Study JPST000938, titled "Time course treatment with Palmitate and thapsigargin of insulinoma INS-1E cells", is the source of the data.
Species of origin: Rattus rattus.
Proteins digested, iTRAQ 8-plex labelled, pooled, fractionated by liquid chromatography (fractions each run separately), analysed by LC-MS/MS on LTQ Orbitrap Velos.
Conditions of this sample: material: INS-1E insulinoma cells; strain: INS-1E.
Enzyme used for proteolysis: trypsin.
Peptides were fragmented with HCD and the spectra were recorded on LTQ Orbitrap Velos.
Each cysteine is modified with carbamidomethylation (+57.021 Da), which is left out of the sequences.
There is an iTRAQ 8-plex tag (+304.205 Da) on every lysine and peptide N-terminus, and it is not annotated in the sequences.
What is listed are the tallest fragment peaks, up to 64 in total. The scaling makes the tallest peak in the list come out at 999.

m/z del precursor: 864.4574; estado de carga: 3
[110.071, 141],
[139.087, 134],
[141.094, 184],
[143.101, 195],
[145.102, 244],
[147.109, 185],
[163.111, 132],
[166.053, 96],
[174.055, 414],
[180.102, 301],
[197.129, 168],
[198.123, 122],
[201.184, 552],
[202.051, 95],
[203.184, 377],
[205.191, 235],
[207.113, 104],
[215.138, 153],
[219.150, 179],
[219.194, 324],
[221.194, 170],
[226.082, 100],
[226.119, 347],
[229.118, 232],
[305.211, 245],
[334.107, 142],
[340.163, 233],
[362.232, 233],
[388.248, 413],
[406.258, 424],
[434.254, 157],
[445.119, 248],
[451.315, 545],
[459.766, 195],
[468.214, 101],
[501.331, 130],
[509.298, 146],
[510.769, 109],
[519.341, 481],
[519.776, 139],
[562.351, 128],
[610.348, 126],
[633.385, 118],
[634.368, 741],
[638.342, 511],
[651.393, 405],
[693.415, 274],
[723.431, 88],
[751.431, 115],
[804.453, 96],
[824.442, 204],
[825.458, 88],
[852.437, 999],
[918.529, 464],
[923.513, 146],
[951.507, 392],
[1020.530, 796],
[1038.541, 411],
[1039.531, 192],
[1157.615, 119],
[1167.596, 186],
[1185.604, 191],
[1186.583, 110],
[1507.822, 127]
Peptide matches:
1) TIDW[+31.9898]VSFVEIM[+15.9949]PQNQK - 90%
Mods: dioxidation on W4 and oxidation on M11
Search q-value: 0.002
Assignments: b4 = 852.437, b6-H2O = 1020.530, b3 = 634.368, y1 = 451.315, b2 = 519.341, y5 = 918.529, b1 = 406.258, b6 = 1038.541, b5 = 951.507, y3 = 693.415, cleaved tag = 305.211, internal PQN = 340.163, a4 = 824.442, y5++ = 459.766, b6 isotope = 1039.531, b7 = 1185.604, b7-H2O = 1167.596, a5 = 923.513, b2-H2O = 501.331, y2-NH3 = 562.351, a7 = 1157.615, internal PQNQ = 468.214, y4-NH3 = 804.453, a4 isotope = 825.458